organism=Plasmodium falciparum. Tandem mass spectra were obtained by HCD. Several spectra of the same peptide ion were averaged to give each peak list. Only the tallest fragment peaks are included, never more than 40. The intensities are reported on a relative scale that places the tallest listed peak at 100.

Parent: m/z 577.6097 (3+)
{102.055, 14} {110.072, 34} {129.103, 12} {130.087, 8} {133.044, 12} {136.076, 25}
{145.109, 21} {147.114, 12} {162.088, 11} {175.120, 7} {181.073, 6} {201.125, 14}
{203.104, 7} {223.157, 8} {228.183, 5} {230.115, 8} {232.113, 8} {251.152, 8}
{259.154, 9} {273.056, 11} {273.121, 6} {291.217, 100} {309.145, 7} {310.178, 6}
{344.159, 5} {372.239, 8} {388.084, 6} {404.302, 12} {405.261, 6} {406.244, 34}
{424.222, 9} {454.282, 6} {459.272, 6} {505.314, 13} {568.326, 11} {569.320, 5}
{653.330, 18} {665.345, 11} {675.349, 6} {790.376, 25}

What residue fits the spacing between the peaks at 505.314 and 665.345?
That is a gap of 160.031, so it matches cysteine (C) with carbamidomethylation (residue mass 160.031).

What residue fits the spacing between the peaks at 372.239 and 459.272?
Observed 87.033, residue mass 87.032, matched to serine (S).

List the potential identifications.
1. [iTRAQ4plex]-NLSSEDFEC[Carbamidomethyl]VDK[iTRAQ4plex], 0.99

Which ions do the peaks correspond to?
y1 +K[iTRAQ4plex] at 291.217 | y2 +D at 406.244 | y3 +V at 505.314 | y4 +C[Carbamidomethyl] at 665.345 | b1 +[iTRAQ4plex]-N at 259.154 | b2 +L at 372.239 | b3 +S at 459.272 | b5 +SE at 675.349 | b6 +D at 790.376 | Imm-E at 102.055 | Imm-C(cam) at 133.044 | whole tag at 145.109

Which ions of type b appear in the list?
b1, b2, b3, b5 and b6.

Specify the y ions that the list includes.
y1, y2, y3 and y4.

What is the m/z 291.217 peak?
The annotation at m/z 291.217 is y1, which stands for the last residue (K), charge 1+.